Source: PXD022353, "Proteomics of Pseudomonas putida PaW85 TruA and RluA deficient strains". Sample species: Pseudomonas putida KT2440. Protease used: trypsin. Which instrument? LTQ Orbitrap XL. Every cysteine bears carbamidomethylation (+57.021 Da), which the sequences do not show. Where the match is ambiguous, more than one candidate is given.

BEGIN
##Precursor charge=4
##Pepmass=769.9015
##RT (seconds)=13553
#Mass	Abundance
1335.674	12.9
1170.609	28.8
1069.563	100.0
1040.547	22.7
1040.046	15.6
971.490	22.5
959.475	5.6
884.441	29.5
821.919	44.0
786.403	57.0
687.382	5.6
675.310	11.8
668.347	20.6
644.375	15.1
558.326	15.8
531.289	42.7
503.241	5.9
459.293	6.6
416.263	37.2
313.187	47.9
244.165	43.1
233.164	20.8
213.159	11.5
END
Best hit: LAQLWWSHIAEVASGEKTPQEALDGLAR
ID confidence: 90%
Runners-up: none close
Modifications: none; Calculated mass: 3075.5778 Da; Mass error: -0.3 ppm; Intensity explained: 74%; Source protein: Sugar ABC transporter, periplasmic sugar-binding protein (PP_2264, Q88KM6); Location: 486-513; Species: Pseudomonas putida; Residues whose order the peaks leave open: L1-Q3, W5-I9, A10-E11, S14-K17, P19-A22, G25-R28
Peak labels: 313.19 = b3, 416.26 = y4, 503.24 = b8-17(2+), 531.29 = y5, 644.38 = y6, 668.35 = b11(2+), 786.40 = y15(2+), 821.92 = y16(2+), 884.44 = y24(3+), 971.49 = y19(2+), 1069.56 = y10, 1170.61 = y11, 1335.67 = b11